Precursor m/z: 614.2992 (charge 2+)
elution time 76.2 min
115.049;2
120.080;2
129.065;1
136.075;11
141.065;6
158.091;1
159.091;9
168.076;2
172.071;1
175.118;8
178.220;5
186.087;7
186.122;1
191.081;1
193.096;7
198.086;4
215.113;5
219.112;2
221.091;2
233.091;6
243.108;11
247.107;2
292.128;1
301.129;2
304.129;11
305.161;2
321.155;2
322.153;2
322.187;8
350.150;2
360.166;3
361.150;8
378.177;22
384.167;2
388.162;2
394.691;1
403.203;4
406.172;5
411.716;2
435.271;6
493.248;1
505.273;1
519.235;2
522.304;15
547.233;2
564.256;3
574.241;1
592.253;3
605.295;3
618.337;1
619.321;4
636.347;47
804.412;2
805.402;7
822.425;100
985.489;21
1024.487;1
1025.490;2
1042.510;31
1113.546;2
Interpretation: GGAGYWNSLFR
Est. probability: 0.99
Formula: C57H78N16O15; Monoisotopic mass: 1226.5833 Da; Precursor error: +0.5 ppm; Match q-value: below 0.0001; Protein match: Inositol 1,4,5-trisphosphate-gated calcium channel ITPR1 (ITPR1, Q14643); Protein positions: 294-304; Organism: Homo sapiens; Neutral mass: 1226.584 Da
Ions assigned: 115.049 is b2, 120.080 is immonium F, 129.065 is int(GA), 136.075 is immonium Y, 158.091 is a3, 159.091 is immonium W, 168.076 is b3-H2O, 175.118 is y1, 186.087 is b3, 193.096 is int(GY-CO), 215.113 is a4, 221.091 is int(GY), 243.108 is b4, 292.128 is int(AGY), 301.129 is int(WN), 305.161 is y2-NH3, 322.153 is int(YW-CO), 322.187 is y2, 350.150 is int(YW), 378.177 is a5, 388.162 is b5-H2O, 403.203 is y6-NH3++, 406.172 is b5, 411.716 is y6++, 435.271 is y3, 493.248 is y7++, 505.273 is y4-NH3, 522.304 is y4, 564.256 is a6, 574.241 is b6-H2O, 592.253 is b6, 605.295 is prec-H2O++, 618.337 is y5-H2O, 619.321 is y5-NH3, 636.347 is y5, 804.412 is y6-H2O, 805.402 is y6-NH3, 822.425 is y6, 985.489 is y7, 1025.490 is y8-NH3, 1042.510 is y8, 1113.546 is y9

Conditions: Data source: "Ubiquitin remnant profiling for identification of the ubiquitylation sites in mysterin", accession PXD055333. The specimen is from Homo sapiens. The sample: strain: HEK293T; material: cells; genotype: mysterin RING finger mutant (H4014N) overexpression; extract: K-ε-GG ubiquitin remnant peptide enrichment. The enzyme used for digestion was trypsin. Instrument: Orbitrap Fusion Lumos (fragmentation by HCD).